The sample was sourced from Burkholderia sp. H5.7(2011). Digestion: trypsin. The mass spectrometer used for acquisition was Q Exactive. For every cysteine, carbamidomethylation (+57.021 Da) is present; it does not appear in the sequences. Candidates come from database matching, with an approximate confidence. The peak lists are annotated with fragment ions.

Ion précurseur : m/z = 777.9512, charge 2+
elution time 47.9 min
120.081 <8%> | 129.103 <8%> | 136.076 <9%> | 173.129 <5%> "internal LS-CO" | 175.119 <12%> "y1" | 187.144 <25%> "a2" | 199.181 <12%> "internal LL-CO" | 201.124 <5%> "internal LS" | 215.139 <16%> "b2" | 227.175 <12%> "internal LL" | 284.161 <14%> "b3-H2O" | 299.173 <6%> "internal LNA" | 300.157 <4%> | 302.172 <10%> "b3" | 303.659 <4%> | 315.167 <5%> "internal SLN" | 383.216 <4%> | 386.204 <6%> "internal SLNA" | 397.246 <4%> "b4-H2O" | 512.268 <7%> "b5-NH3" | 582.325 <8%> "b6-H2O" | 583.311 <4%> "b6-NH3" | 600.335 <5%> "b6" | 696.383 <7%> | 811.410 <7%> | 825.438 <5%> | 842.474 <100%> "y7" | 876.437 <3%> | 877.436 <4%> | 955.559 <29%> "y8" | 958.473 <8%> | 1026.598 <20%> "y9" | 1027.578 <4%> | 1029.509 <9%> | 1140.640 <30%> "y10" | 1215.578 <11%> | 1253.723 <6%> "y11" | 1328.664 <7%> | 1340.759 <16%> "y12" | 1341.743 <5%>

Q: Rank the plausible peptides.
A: TLSLNALPNTLLER
Confidence: very strong, 99%

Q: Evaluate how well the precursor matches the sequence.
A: m/z calculated: 777.9461. Resulting error: +6.5 ppm.

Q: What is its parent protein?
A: Chromosome partitioning protein ParB (WS90_30995, A0A103Z6C0, Burkholderia cepacia), residues 206 to 219; it is shared, with other genes numbering 9.